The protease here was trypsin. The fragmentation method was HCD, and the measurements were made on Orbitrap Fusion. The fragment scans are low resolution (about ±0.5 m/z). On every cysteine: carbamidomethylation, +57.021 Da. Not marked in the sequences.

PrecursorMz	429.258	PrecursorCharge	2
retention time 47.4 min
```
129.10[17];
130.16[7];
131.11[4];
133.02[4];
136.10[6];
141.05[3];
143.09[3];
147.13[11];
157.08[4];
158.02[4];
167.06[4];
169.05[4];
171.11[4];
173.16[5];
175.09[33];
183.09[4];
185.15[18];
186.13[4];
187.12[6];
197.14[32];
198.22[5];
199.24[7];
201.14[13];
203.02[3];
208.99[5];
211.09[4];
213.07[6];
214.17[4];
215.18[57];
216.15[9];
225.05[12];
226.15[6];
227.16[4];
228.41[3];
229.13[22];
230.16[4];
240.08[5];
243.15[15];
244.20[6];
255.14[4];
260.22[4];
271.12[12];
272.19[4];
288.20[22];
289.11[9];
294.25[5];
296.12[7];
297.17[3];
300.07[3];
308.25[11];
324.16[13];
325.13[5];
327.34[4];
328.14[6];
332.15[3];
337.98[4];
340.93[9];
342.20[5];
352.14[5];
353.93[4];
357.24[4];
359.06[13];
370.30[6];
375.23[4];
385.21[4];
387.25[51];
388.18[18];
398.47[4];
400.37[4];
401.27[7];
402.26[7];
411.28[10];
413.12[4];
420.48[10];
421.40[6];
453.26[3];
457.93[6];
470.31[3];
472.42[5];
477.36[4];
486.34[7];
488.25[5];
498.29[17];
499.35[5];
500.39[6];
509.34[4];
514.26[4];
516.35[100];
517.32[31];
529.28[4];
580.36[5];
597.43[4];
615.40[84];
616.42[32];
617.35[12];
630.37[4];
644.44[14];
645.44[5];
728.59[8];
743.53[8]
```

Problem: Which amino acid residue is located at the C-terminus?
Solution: Arginine, R.

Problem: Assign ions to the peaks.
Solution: 157.08 (y_1-H2O); 175.09 (y_1); 215.18 (a_2); 225.05 (b_2-H2O); 243.15 (b_2); 271.12 (y_2-NH3); 288.20 (y_2); 308.25 (y_5++); 324.16 (b_3-H2O); 342.20 (b_3); 387.25 (y_3); 388.18 (y_3 isotope); 420.48 (p-H2O++); 453.26 (b_4-H2O); 498.29 (y_4-H2O); 516.35 (y_4); 517.32 (y_4 isotope); 615.40 (y_5); 616.42 (y_5 isotope)

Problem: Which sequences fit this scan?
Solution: ELVEVIR
P(correct): 99%

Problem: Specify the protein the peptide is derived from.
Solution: Guanine nucleotide-binding protein G(t) subunit alpha-2 (GNAT2, P19087), residues 122 to 128.